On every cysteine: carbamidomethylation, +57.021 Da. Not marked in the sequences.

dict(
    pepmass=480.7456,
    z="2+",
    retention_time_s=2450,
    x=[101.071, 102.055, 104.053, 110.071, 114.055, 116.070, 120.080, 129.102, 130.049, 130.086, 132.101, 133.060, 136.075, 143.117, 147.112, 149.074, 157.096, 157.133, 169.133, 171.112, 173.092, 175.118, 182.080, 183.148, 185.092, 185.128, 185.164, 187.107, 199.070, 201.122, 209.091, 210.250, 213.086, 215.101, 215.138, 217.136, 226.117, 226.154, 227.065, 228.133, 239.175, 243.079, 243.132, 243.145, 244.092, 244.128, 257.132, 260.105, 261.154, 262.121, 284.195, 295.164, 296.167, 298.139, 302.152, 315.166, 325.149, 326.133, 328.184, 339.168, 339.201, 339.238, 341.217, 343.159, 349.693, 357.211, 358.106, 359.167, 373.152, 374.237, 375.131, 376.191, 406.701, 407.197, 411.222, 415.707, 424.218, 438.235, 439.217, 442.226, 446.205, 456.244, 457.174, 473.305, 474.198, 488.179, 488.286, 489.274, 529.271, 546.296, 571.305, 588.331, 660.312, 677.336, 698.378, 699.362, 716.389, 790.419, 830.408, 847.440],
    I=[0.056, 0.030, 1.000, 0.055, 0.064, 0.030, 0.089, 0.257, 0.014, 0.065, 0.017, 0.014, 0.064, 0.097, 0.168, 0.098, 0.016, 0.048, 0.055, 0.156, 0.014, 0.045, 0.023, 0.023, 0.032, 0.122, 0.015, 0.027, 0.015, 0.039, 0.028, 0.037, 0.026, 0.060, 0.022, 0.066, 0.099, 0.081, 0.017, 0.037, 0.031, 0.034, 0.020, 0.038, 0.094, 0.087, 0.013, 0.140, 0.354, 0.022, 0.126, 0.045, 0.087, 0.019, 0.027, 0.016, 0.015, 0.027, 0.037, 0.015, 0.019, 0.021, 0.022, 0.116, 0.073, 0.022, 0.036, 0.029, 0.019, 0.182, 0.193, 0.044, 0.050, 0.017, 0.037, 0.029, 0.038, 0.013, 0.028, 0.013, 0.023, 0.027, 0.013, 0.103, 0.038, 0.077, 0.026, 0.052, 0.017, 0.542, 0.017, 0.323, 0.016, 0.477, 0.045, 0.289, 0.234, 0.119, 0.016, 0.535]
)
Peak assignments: Imm-Q (101.071), Imm-M (104.053), b1 (114.055), y1-H2O (129.102), y1-NH3 (130.086), y1 (147.112), internal DV-CO (187.107), internal DV (215.101), internal IN (228.133), y2-H2O (243.145), internal QD (244.092), y2-NH3 (244.128), internal MQ (260.105), y2 (261.154), internal DVI (328.184), internal QDV (343.159), y6-H2O^2+ (349.693), y3-NH3 (357.211), b3 (373.152), y3 (374.237), internal MQD (375.131), y7-NH3^2+ (415.707), y7^2+ (424.218), internal DVIN (442.226), internal QDVI (456.244), y4 (473.305), internal MQDV (474.198), b4 (488.179), y5-NH3 (571.305), y5 (588.331), y6-H2O (698.378), y6-NH3 (699.362), y6 (716.389), y7-NH3 (830.408)
Best candidate: (+42.01)-AMQDVINK
Conf.: confident
Molecular formula: C40H69N11O14S
Theoretical neutral mass: 959.4746 Da
Bonds covered: 7 of 7
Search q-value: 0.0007
Protein match: Ubiquitin-like-conjugating enzyme ATG3 (LOC116295501, A0A6P8I2R6)
Position in protein: 2-9
Looks chimeric with: IGLMGLNSR (2+), giving b2 (171.112), y1 (175.118), b3 (284.195), y3 (376.191), y4 (489.274), y5 (546.296), y6 (677.336), y7 (790.419), y8 (847.440)

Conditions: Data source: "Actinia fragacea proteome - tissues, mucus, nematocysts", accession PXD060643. Sample organism: Actinia fragacea. Sample conditions: extract: SDT buffer protein extract, trypsin digest. Proteins were digested with trypsin. The mass spectrometer used for acquisition was Q Exactive HF.